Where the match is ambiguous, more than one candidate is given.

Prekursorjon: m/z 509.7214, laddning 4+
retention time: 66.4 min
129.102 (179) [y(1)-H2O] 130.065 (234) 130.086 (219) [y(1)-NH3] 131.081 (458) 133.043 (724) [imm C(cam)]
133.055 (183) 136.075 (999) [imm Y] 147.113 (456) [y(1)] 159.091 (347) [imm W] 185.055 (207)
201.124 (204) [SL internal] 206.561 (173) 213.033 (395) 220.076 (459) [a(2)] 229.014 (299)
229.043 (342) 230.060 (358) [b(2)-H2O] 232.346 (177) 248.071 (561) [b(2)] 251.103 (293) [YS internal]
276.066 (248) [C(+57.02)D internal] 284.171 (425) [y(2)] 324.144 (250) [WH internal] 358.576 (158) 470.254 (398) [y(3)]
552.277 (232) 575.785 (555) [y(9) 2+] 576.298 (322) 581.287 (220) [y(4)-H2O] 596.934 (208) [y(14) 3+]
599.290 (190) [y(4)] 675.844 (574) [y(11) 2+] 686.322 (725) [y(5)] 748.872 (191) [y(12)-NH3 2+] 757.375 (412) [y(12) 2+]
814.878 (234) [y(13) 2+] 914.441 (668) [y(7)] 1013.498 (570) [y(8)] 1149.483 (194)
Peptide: SC(+57.02)C(+57.02)DYSLHVDISEWHK, probability 99%
Modified residues: carbamidomethylation on C2 and carbamidomethylation on C3; Elemental formula: C87H126N24O29S2; Mass error: +0.0 ppm; Intensity explained: 76%; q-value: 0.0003; Order not fixed by the main ion series: S1-C2, S6-L7, D10-I11

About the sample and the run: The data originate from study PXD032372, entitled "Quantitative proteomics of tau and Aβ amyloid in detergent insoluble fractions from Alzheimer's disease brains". Sample from Homo sapiens. Sample details: material: frontal cortex; clinical group: Alzheimer's disease. The proteins had been digested by trypsin. Precursors were fragmented using HCD; instrument: Orbitrap Eclipse.